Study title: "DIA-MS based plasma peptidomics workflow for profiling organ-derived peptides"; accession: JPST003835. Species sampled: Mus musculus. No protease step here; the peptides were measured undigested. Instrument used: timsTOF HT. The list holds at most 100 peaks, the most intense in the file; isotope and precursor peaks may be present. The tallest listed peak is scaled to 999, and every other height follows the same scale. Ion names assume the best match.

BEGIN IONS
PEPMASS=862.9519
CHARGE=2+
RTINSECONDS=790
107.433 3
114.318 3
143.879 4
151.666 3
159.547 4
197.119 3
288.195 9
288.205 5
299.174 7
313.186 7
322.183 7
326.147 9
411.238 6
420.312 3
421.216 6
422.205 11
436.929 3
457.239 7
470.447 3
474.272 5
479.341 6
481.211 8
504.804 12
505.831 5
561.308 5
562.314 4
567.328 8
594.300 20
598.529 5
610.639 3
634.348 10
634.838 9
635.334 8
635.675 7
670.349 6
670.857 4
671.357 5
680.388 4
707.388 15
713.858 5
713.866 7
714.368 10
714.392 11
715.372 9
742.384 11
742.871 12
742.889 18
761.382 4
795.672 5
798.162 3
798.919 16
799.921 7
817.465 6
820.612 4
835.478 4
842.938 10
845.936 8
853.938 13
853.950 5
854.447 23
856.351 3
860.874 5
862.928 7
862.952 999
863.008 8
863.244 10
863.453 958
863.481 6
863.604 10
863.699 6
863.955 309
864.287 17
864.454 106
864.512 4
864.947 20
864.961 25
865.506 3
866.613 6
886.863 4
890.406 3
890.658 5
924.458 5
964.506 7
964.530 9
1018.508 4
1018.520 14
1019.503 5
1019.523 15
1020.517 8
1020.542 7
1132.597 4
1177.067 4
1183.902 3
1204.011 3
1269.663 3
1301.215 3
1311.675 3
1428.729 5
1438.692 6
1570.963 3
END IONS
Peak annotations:
288.205 y2
474.272 y4
561.308 y5
761.382 y7
890.406 y8
1018.520 y9
634.838 y11 2+
670.349 y12 2+
713.866 y13 2+
742.384 y14 2+
798.919 y15 2+
299.174 b4
457.239 b6
594.300 b7
707.388 b8
835.478 b9
964.530 b10
817.465 b9-H2O
853.950 prec-H2O 2+
854.447 prec-NH3 2+
862.952 prec 2+
562.314 y5 isotope
635.334 y11 2+ isotope
670.857 y12 2+ isotope
671.357 y12 2+ 2nd isotope
714.368 y13 2+ isotope
742.889 y14 2+ isotope
863.453 prec 2+ isotope
1019.523 y9 isotope
Leading candidate: GAIGSAHLKEEASGELR [0.99]
Modifications: none
Molecular formula: C72H121N23O26
Theoretical neutral mass: 1723.8853 Da
Mass error: +2.3 ppm
Share of listed intensity explained: 72%
Bonds covered: 12 of 16
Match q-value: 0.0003
Protein match: Synemin (Synm, Q70IV5)
Position in protein: 901-917
Protein's organism: Mus musculus
Stretches of unproven order: G1-A2, E11-A12, G14-E15, L16-R17